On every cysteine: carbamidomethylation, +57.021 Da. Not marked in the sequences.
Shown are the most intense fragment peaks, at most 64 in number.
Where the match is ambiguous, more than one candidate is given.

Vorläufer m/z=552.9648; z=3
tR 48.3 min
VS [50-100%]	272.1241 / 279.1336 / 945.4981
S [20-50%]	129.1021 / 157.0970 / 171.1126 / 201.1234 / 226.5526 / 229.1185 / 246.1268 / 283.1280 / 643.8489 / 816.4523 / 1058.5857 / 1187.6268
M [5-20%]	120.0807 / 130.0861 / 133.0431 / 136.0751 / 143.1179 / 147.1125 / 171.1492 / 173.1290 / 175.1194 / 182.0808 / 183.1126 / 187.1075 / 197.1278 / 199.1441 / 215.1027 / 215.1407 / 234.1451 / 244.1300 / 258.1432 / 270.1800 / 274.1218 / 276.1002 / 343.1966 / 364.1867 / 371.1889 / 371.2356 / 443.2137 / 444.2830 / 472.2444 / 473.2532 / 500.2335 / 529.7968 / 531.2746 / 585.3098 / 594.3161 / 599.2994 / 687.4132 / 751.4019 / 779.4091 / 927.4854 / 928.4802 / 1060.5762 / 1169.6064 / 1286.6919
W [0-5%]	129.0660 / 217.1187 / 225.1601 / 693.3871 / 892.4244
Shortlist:
1) VGDVVEIEESRPLSK (0.99)
Mods: none
Cleavages seen: 12 of 14
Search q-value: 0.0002
Protein match: Small ribosomal subunit protein uS17 (rpsQ, A0ABX5QRH5)
Residues: 53-67
Organism: Fervidobacterium changbaicum
Residues the ladder does not order: S10-R11, P12-L13
Labelled peaks: {"129.1021": "a2", "130.0861": "y1-NH3", "147.1125": "y1", "157.0970": "b2", "171.1492": "int. VV-CO", "173.1290": "int. LS-CO", "183.1126": "int. LS-H2O", "187.1075": "int. DV-CO", "199.1441": "int. VV", "201.1234": "int. LS", "215.1027": "int. DV", "217.1187": "y2-NH3", "229.1185": "int. VE", "234.1451": "y2", "244.1300": "a3", "272.1241": "b3", "343.1966": "a4", "371.1889": "b4", "443.2137": "int. DVVE", "444.2830": "y4", "473.2532": "y8^2", "529.7968": "y9^2", "585.3098": "y10-H2O^2", "594.3161": "y10^2", "599.2994": "b6", "643.8489": "y11^2", "687.4132": "y6", "693.3871": "y12^2", "779.4091": "y14^2", "816.4523": "y7", "927.4854": "y8-H2O", "928.4802": "y8-NH3", "945.4981": "y8", "1058.5857": "y9", "1169.6064": "y10-H2O", "1187.6268": "y10", "1286.6919": "y11"}

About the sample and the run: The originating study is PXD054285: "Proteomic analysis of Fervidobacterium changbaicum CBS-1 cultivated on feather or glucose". Origin (species): Fervidobacterium changbaicum. Sample conditions: strain: CBS-1; genome: CP026721. Enzyme used for proteolysis: trypsin. The instrument in this experiment was Orbitrap Exploris 480.